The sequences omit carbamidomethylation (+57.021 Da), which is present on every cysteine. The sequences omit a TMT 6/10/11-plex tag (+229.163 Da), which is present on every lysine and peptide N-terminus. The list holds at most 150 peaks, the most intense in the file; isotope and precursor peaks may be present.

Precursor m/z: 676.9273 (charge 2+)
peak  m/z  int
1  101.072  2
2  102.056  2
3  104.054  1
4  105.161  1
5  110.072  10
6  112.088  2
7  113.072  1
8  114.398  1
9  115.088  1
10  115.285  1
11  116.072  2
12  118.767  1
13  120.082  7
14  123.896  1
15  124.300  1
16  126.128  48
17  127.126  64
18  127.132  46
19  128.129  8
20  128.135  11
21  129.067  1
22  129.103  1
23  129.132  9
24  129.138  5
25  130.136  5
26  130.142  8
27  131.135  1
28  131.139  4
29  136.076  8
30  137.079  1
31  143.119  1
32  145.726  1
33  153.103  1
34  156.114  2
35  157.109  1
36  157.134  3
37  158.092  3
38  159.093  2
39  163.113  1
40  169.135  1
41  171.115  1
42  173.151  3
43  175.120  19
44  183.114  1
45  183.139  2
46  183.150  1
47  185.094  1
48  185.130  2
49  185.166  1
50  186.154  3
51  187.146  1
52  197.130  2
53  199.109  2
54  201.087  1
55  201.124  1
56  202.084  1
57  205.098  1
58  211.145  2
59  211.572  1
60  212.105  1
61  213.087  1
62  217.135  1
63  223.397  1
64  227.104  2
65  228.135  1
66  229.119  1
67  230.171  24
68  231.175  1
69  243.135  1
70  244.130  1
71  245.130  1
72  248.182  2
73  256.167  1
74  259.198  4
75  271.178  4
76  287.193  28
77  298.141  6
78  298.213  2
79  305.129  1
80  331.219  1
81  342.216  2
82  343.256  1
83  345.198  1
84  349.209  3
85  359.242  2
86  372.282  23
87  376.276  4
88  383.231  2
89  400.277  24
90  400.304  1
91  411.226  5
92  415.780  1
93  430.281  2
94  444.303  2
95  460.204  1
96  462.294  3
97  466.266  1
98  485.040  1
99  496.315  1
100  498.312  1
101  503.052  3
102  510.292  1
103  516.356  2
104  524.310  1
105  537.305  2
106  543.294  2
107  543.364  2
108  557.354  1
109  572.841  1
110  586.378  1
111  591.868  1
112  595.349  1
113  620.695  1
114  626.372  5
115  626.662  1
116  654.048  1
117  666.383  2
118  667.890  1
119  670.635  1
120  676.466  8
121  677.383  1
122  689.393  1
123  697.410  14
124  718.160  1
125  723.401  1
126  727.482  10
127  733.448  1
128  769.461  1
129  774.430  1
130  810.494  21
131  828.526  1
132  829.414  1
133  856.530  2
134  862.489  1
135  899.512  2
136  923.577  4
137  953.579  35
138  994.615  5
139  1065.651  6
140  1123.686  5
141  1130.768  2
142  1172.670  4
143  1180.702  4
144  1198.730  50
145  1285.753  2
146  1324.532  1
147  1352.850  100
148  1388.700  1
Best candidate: GIPEALIAALR
Estimated probability: 0.99
Modifications: only the fixed ones | Molecular formula: C59[13C]4H110N15[15N]O16 | Monoisotopic mass: 1351.8390 Da | Explained intensity: 72% | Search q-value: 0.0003 | Protein match: CoA transferase subunit A (H16_A1331, Q0KC00) | Species: Cupriavidus necator | Measured neutral mass: 1351.840 Da | Residues the ladder does not order: none
Marked peaks:
102.056,Imm-E
112.088,Imm-R-NH3
126.128,tag reporter
127.126,tag reporter
127.132,tag reporter
128.129,tag reporter
128.135,tag reporter
129.132,tag reporter
129.138,tag reporter
130.136,tag reporter
130.142,tag reporter
131.135,tag reporter
131.139,tag reporter
157.109,y1-H2O
158.092,y1-NH3
175.120,y1
230.171,cleaved tag
231.175,cleaved tag 13C
256.167,internal IAA
259.198,a1
271.178,y2-NH3
287.193,b1
298.141,internal PEA
298.213,internal ALI
342.216,y3-NH3
359.242,y3
372.282,a2
400.277,b2
411.226,internal IPEA
430.281,y4
524.310,internal PEALI
543.364,y5
595.349,internal PEALIA
626.372,b4
697.410,b5
727.482,y7
810.494,b6
856.530,y8
923.577,b7
953.579,y9
994.615,b8
1065.651,b9
1352.850,precursor

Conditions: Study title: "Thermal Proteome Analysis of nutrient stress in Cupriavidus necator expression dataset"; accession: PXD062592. The sample material stems from Cupriavidus necator H16. Proteolytic enzyme: trypsin. Tandem mass spectra were obtained on Q Exactive. Where isotope peaks gave a fragment's charge, it was converted to its singly charged m/z.